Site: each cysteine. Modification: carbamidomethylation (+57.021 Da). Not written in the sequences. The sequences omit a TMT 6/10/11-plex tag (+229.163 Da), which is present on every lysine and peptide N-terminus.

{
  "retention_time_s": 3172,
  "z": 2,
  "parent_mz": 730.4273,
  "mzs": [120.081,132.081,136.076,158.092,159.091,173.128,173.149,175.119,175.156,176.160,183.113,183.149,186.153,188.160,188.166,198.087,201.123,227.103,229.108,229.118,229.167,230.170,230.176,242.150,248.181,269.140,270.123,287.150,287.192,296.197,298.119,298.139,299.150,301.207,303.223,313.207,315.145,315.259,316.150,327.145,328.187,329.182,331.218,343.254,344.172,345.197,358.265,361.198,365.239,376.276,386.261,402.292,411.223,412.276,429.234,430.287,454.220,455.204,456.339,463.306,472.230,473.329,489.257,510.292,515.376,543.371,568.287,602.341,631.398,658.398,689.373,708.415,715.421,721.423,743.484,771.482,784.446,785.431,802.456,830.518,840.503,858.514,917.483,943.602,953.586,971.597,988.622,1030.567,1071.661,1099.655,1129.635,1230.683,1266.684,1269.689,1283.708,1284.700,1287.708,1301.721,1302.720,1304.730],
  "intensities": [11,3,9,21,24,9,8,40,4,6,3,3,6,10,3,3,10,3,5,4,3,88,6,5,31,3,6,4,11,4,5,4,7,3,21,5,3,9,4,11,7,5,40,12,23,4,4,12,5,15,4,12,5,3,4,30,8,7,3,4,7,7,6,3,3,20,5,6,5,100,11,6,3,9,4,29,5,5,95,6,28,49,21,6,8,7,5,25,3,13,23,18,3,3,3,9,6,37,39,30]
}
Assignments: y1-NH3 158.092 | Imm-W 159.091 | internal LS-CO 173.128 | y1 175.119 | internal LS-H2O 183.113 | internal LS 201.123 | internal LD 229.118 | whole tag 230.170 | internal LQ 242.150 | internal QW-CO 287.150 | internal DLS-H2O 298.139 | a1 303.223 | internal QW 315.145 | internal DLS 316.150 | internal VLD 328.187 | internal SLQ 329.182 | b1 331.218 | y2-NH3 344.172 | y2 361.198 | a2 402.292 | b2-H2O 412.276 | internal LDLS 429.234 | b2 430.287 | y3-NH3 472.230 | y3 489.257 | a3 515.376 | b3 543.371 | y4 602.341 | b4 658.398 | y5 689.373 | precursor-H2O²⁺ 721.423 | a5 743.484 | b5 771.482 | y6-H2O 784.446 | y6-NH3 785.431 | y6 802.456 | a6 830.518 | b6-H2O 840.503 | b6 858.514 | y7 917.483 | a7 943.602 | b7-H2O 953.586 | b7 971.597 | y8 1030.567 | a8 1071.661 | b8 1099.655 | y9 1129.635
Peptide call: TVLDLSLQWR
Est. probability: 99%
Competing matches: -
Mass error: +0.2 ppm
Matched intensity: 67%
Protein match: Tether containing UBX domain for GLUT4 (Aspscr1, A6HLH6)
Position in protein: 57-66
Residues the ladder does not order: none

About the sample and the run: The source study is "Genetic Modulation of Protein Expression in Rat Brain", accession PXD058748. Source species: Rattus norvegicus. The sample: material: whole brain. Protein cleavage by trypsin. How were the spectra acquired? On Orbitrap Fusion, using HCD.